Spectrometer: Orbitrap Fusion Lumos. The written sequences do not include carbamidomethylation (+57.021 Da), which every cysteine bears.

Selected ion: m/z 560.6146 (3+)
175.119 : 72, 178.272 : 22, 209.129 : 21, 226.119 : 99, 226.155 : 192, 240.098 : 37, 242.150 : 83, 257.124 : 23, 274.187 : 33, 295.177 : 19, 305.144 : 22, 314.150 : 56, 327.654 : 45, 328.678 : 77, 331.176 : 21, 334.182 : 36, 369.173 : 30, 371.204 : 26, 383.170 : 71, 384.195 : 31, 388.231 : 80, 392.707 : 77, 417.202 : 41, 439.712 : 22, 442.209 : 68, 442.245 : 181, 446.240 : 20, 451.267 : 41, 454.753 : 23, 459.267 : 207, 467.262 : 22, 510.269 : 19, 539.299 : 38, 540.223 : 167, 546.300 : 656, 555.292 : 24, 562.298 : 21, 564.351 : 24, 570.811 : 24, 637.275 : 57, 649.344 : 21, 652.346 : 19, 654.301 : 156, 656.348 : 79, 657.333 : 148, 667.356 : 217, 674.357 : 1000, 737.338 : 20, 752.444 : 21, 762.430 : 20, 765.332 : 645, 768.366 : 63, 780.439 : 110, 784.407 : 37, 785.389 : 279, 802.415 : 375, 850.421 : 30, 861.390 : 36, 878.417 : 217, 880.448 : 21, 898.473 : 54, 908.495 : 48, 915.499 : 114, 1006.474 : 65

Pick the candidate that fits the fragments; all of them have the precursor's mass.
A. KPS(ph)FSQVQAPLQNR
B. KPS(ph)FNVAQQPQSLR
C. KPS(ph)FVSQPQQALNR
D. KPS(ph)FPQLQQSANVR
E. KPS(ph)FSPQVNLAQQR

The answer is D.

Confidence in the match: 0.99
Annotation:
175.119: y1
274.187: y2
388.231: y3
459.267: y4
546.300: y5
674.357: y6
802.415: y7
915.499: y8
570.811: y10(2+)
226.155: b2
540.223: b4
637.275: b5
765.332: b6
383.170: b6(2+)
878.417: b7
439.712: b7(2+)
1006.474: b8
371.204: y3-NH3
656.348: y6-H2O
657.333: y6-NH3
328.678: y6-H2O(2+)
784.407: y7-H2O
785.389: y7-NH3
392.707: y7-H2O(2+)
898.473: y8-NH3
209.129: b2-NH3
295.177: b3-H3PO4
442.245: b4-H3PO4
539.299: b5-H3PO4
667.356: b6-H3PO4
334.182: b6-H3PO4(2+)
780.439: b7-H3PO4
861.390: b7-NH3
908.495: b8-H3PO4
454.753: b8-H3PO4(2+)
562.298: b10-H3PO4(2+)
737.338: a6
850.421: a7
226.119: internal-PQ
242.150: internal-QL
257.124: internal-QQ
467.262: internal-PQLQ